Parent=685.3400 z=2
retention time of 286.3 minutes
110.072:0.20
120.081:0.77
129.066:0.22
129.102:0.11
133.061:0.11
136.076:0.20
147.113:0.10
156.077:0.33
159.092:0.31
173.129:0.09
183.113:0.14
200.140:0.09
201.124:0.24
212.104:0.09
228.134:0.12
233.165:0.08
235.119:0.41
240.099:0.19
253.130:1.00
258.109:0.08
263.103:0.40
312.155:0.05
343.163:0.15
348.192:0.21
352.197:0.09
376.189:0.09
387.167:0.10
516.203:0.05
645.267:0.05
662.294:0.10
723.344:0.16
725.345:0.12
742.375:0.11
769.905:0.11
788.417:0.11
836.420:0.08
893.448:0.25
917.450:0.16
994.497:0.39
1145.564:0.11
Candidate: FN(+0.98)LTGLNEQVPH
Chance of being right: 0.90
Mods: deamidation on N2 | Formula: C61H92N16O20 | Error: -1.4 ppm | Share of listed intensity explained: 62% | From protein: Casein kinase II subunit beta (CSNK2B, P67870) | Residues: 34-45 | Taxon: Homo sapiens | Measured neutral mass: 1368.665 Da | Residues whose order the peaks leave open: F1-N2, N7-Q9
Fragment annotation: 156.077 y(1)+ +H, 253.130 y(2)+ +P, 352.197 y(3)+ +V, 723.344 y(6)+ +NEQ, 836.420 y(7)+ +L, 893.448 y(8)+ +G, 994.497 y(9)+ +T, 263.103 b(2)+ +FN(+0.98), 376.189 b(3)+ +L, 235.119 y(2)-H2O+, 348.192 a(3)+, 200.140 internal LN-CO, 228.134 internal LN, 240.099 internal EQ-H2O, 258.109 internal EQ, 110.072 immonium H, 120.081 immonium F

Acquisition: Derived from Homo sapiens. Sample conditions: extract: multidrug inhibitor bead kinase enrichment; method: 2 m monolithic silica-C18 column, Q Exactive. The data were collected using HCD fragmentation.